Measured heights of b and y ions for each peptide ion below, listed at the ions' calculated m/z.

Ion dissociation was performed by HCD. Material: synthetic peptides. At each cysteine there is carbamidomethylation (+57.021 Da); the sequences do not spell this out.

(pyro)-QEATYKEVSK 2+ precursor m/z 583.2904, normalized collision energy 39
	234.145 / 1.00 <y2>
	147.113 / 0.62 <y1>
	413.167 / 0.54 <b4>
	241.082 / 0.39 <b2>
	333.213 / 0.36 <y3>
	462.256 / 0.35 <y4>
	590.351 / 0.35 <y5>
	312.119 / 0.33 <b3>
	753.414 / 0.23 <y6>
	833.368 / 0.21 <b7>
	427.735 / 0.17 <y7++>
	463.253 / 0.14 <y8++>
	377.211 / 0.11 <y6++>
	854.462 / 0.09 <y7>
	932.436 / 0.05 <b8>
	576.230 / 0.04 <b5>
	925.499 / 0.03 <y8>
	295.679 / 0.01 <y5++>
	704.325 / 0.01 <b6>

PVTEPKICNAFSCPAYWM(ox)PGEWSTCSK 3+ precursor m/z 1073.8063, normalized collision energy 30
	1051.451 / 1.00 <y9>
	427.219 / 0.19 <b4>
	582.255 / 0.18 <y5>
	768.334 / 0.17 <y6>
	1198.487 / 0.15 <y10>
	197.128 / 0.13 <b2>
	495.223 / 0.11 <y4>
	1384.566 / 0.10 <y11>
	394.175 / 0.09 <y3>
	858.363 / 0.09 <y14++>
	954.399 / 0.08 <y8>
	1110.561 / 0.07 <b10>
	1257.630 / 0.07 <b11>
	298.176 / 0.06 <b3>
	234.145 / 0.05 <y2>
	526.229 / 0.05 <y9++>
	629.318 / 0.05 <b11++>
	897.377 / 0.05 <y7>
	1344.662 / 0.05 <b12>
	1504.692 / 0.05 <b13>
	555.784 / 0.04 <b10++>
	672.834 / 0.04 <b12++>
	765.451 / 0.04 <b7>
	836.895 / 0.04 <b15++>
	925.481 / 0.04 <b8>
	147.113 / 0.03 <y1>
	599.747 / 0.03 <y10++>
	652.366 / 0.03 <b6>
	1039.524 / 0.03 <b9>
	524.271 / 0.01 <b5>
	752.850 / 0.01 <b13++>
	1547.629 / 0.01 <y12>
	1715.719 / 0.01 <y14>

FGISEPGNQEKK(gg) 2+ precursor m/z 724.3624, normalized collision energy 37
	914.469 / 1.00 <y7>
	389.251 / 0.39 <y2>
	205.097 / 0.29 <b2>
	457.738 / 0.19 <y7++>
	261.156 / 0.17 <y1>
	817.416 / 0.13 <y6>
	1130.544 / 0.13 <y9>
	518.293 / 0.11 <y3>
	760.395 / 0.11 <y5>
	405.213 / 0.10 <b4>
	646.352 / 0.09 <y4>
	318.181 / 0.07 <b3>

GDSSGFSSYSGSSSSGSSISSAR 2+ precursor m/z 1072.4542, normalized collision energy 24
	1256.571 / 1.00 <y14>
	1169.539 / 0.60 <y13>
	1593.699 / 0.60 <y17>
	1419.635 / 0.44 <y15>
	1506.667 / 0.43 <y16>
	1025.486 / 0.36 <y11>
	420.220 / 0.34 <y4>
	938.454 / 0.27 <y10>
	851.422 / 0.24 <y9>
	764.390 / 0.23 <y8>
	1112.518 / 0.22 <y12>
	899.398 / 0.21 <y19++>
	551.210 / 0.19 <b6>
	986.430 / 0.17 <y21++>
	975.369 / 0.16 <b10>
	333.188 / 0.15 <y3>
	888.337 / 0.15 <b9>
	620.336 / 0.13 <y6>
	638.242 / 0.12 <b7>
	942.914 / 0.11 <y20++>
	175.119 / 0.10 <y1>
	707.368 / 0.10 <y7>
	725.274 / 0.10 <b8>
	870.887 / 0.10 <y18++>
	1724.688 / 0.08 <b19>
	1380.519 / 0.07 <b15>
	533.304 / 0.06 <y5>
	1119.422 / 0.06 <b12>
	1740.767 / 0.06 <y18>
	797.353 / 0.05 <y17++>
	1524.572 / 0.05 <b17>
	404.141 / 0.04 <b5>
	1032.391 / 0.04 <b11>
	1797.789 / 0.04 <y19>
	246.156 / 0.03 <y2>

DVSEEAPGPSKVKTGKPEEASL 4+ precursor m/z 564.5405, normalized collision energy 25
	681.020 / 1.00 <y20+++>
	812.949 / 0.28 <y16++>
	215.103 / 0.20 <b2>
	912.989 / 0.08 <y18++>
	848.467 / 0.07 <y17++>
	542.302 / 0.06 <y16+++>
	608.995 / 0.06 <y18+++>
	652.009 / 0.06 <y19+++>
	132.102 / 0.05 <y1>
	219.134 / 0.04 <y2>
	565.981 / 0.04 <y17+++>
	302.135 / 0.03 <b3>
	708.687 / 0.02 <b21+++>
	735.912 / 0.02 <y14++>
	764.422 / 0.02 <y15++>
	931.473 / 0.01 <y9>

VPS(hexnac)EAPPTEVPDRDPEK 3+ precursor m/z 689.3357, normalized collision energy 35
	690.344 / 1.00 <y12++>
	1379.680 / 0.41 <y12>
	856.416 / 0.35 <y7>
	373.208 / 0.30 <y3>
	1282.627 / 0.20 <y11>
	641.817 / 0.15 <y11++>
	955.484 / 0.11 <y8>
	644.336 / 0.10 <y5>
	725.862 / 0.09 <y13++>
	197.128 / 0.08 <b2>
	147.113 / 0.07 <y1>
	1185.575 / 0.05 <y10>
	1450.717 / 0.05 <y13>
	1084.527 / 0.04 <y9>
	276.155 / 0.02 <y2>
	790.384 / 0.02 <y14++>
	428.712 / 0.01 <y7++>
	478.246 / 0.01 <y8++>
	593.291 / 0.01 <y10++>

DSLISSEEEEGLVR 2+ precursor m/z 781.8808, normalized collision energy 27
	1134.527 / 1.00 <y10>
	316.150 / 0.46 <b3>
	1047.495 / 0.28 <y9>
	831.421 / 0.16 <y7>
	1247.611 / 0.16 <y11>
	429.234 / 0.14 <b4>
	960.463 / 0.12 <y8>
	702.378 / 0.09 <y6>
	444.293 / 0.08 <y4>
	175.119 / 0.07 <y1>
	274.187 / 0.07 <y2>
	203.066 / 0.05 <b2>
	516.266 / 0.05 <b5>
	573.336 / 0.05 <y5>
	624.309 / 0.04 <y11++>
	680.851 / 0.02 <y12++>
	387.271 / 0.01 <y3>
	567.767 / 0.01 <y10++>
	1360.695 / 0.01 <y12>

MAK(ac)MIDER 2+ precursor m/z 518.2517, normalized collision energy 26
	663.313 / 1.00 <y5>
	373.190 / 0.75 <b3>
	833.419 / 0.67 <y6>
	304.162 / 0.55 <y2>
	417.213 / 0.54 <y6++>
	532.273 / 0.40 <y4>
	904.456 / 0.38 <y7>
	452.731 / 0.23 <y7++>
	203.085 / 0.22 <b2>
	419.188 / 0.21 <y3>
	504.231 / 0.12 <b4>
	175.119 / 0.07 <y1>
	732.342 / 0.06 <b6>
	617.315 / 0.05 <b5>